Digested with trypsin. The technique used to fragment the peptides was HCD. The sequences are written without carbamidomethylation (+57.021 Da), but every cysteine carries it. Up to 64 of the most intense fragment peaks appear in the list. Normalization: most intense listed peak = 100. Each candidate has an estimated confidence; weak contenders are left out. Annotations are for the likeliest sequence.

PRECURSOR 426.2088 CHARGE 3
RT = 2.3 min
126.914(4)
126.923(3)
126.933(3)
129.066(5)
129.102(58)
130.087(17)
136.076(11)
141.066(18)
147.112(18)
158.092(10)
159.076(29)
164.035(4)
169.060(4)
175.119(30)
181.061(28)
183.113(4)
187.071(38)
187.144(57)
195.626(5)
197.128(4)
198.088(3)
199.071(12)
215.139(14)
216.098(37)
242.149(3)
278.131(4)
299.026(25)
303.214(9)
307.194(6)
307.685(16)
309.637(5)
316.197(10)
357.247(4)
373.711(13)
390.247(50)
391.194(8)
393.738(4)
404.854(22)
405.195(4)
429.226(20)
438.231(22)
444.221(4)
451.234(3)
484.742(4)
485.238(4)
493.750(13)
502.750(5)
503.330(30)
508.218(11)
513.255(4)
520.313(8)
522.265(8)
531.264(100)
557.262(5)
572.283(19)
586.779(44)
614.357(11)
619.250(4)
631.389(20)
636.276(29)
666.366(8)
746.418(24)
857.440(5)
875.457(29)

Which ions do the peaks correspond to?
175.119  y1
303.214  y2
390.247  y3
195.626  y3(2+)
503.330  y4
631.389  y5
316.197  y5(2+)
746.418  y6
373.711  y6(2+)
875.457  y7
438.231  y7(2+)
502.750  y8(2+)
531.264  y9(2+)
216.098  b2
158.092  y1-NH3
614.357  y5-NH3
307.194  y5-H2O(2+)
307.685  y5-NH3(2+)
857.440  y7-H2O
429.226  y7-H2O(2+)
493.750  y8-H2O(2+)
586.779  y10-NH3(2+)
198.088  b2-H2O
199.071  b2-NH3
159.076  int GE-CO
169.060  int GE-H2O
187.071  int GE
242.149  int QL

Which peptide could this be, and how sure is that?
1. SQGEEDQLSKR (very strong, 99%)